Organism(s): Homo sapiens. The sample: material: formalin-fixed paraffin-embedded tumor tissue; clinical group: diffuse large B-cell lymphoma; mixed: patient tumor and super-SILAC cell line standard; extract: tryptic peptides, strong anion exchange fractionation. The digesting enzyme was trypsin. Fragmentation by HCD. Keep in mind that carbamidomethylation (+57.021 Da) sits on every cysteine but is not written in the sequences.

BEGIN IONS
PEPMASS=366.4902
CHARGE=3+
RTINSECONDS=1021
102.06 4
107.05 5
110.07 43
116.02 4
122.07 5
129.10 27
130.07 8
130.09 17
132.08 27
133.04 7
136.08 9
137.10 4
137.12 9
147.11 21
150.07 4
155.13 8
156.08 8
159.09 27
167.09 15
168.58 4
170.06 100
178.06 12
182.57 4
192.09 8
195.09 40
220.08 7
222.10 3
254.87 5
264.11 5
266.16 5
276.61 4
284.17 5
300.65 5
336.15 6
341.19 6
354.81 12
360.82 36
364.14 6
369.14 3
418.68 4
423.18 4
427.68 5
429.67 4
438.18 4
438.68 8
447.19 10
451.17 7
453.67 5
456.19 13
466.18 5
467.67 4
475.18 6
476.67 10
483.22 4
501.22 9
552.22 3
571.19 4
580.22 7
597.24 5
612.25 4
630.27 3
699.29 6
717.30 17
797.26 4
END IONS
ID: WGHSECGHK - 99%
PTMs: only the fixed ones
Chemical formula: C46H64N16O14S
Theoretical neutral mass: 1096.4509 Da
Error: -1.9 ppm
Bonds covered: 8 of 8
Protein match: Scavenger receptor cysteine-rich type 1 protein M130 (CD163, Q86VB7)
Taxon: Homo sapiens
Order not shown by the fragments: none
Peak assignments: 110.07 -> H immonium, 360.82 -> p-NH3^3, 159.09 -> W immonium, 129.10 -> y1-H2O, 147.11 -> y1, 717.30 -> y6, 130.09 -> y1-NH3, 456.19 -> y8^2, 447.19 -> y8-H2O^2, 501.22 -> y4, 133.04 -> C(cam) immonium, 341.19 -> y3, 699.29 -> y6-H2O, 284.17 -> y2, 266.16 -> y2-H2O, 427.68 -> y7^2, 597.24 -> b5, 483.22 -> y4-H2O, 102.06 -> E immonium, 418.68 -> y7-H2O^2, 612.25 -> y5-H2O, 630.27 -> y5